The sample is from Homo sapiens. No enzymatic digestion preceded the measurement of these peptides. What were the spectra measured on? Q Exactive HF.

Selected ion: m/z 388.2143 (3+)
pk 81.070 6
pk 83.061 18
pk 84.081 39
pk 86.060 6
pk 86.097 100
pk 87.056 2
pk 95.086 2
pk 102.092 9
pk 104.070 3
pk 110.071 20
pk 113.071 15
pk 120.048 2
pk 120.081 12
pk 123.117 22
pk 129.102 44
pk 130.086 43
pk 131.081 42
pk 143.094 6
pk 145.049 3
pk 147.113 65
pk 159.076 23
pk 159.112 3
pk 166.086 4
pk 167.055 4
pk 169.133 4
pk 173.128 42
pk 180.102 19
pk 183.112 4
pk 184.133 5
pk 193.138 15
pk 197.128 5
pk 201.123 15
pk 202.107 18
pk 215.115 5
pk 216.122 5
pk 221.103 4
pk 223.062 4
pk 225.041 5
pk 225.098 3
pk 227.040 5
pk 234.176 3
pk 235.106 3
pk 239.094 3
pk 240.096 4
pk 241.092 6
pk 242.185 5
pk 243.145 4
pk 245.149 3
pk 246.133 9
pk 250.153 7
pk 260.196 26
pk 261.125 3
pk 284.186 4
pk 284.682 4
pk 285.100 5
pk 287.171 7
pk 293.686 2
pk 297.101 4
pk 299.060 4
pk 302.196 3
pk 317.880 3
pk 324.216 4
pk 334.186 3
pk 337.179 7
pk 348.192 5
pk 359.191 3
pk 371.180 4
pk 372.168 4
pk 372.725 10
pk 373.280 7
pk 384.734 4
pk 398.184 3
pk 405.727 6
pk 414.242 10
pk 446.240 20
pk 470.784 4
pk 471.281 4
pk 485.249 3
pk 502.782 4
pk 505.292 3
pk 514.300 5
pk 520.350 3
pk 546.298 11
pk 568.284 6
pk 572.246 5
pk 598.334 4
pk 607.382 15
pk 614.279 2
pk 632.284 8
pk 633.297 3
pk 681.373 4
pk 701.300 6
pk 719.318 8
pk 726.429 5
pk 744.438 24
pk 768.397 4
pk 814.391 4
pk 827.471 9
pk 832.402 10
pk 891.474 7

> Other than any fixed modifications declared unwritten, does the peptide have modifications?
Yes, the following: oxidation on M4.

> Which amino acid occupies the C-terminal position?
Lysine [K].

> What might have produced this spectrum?
ASLM[Oxidation]HSFILK
Estimated probability: 99%

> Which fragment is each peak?
imm K-NH3 (84.081) | imm L/I (86.097) | imm H (110.071) | imm F (120.081) | y1-H2O (129.102) | y1-NH3 (130.086) | a2 (131.081) | y1 (147.113) | b2 (159.076) | SL-CO internal (173.128) | SL-H2O internal (183.112) | SL internal (201.123) | HS internal (225.098) | SF internal (235.106) | y2-H2O (242.185) | y2 (260.196) | LM[Oxidation] internal (261.125) | M[Oxidation]H internal (285.100) | SFI internal (348.192) | HSF internal (372.168) | y6++ (372.725) | y3 (373.280) | LM[Oxidation]H internal (398.184) | y7-CH4SO++ (414.242) | y7++ (446.240) | y8-CH4SO++ (470.784) | y8-CH4SO++ 13C (471.281) | HSFI internal (485.249) | y8++ (502.782) | y9-CH4SO++ (514.300) | y4 (520.350) | y9++ (546.298) | y5 (607.382) | y6-H2O (726.429) | y6 (744.438) | y7-CH4SO (827.471) | y7 (891.474)